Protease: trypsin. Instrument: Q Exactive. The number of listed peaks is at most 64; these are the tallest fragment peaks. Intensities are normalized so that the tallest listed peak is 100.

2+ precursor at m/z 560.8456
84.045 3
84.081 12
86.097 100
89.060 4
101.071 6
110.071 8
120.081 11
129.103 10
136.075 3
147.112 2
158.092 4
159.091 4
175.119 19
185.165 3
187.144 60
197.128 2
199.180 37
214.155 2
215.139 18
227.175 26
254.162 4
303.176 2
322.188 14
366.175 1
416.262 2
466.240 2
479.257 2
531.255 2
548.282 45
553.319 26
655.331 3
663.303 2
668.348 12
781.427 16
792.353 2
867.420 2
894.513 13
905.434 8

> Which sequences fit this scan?
* LLILDHIQR (99%)

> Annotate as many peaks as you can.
{"Q-NH3 immonium": 84.045, "L/I immonium": 86.097, "Q immonium": 101.071, "H immonium": 110.071, "y1-NH3+": 158.092, "y1+": 175.119, "a2+": 199.180, "b2+": 227.175, "y2+": 303.176, "LDH internal": 366.175, "y3+": 416.262, "ILDH internal": 479.257, "y4+": 553.319, "y5+": 668.348, "y6+": 781.427, "y7+": 894.513}

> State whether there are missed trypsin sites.
The peptide contains none.

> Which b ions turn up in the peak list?
b2.

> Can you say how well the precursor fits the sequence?
That is an error of +0.2 ppm, since the calculated m/z is 560.8455.

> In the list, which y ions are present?
y1, y2, y3, y4, y5, y6 and y7.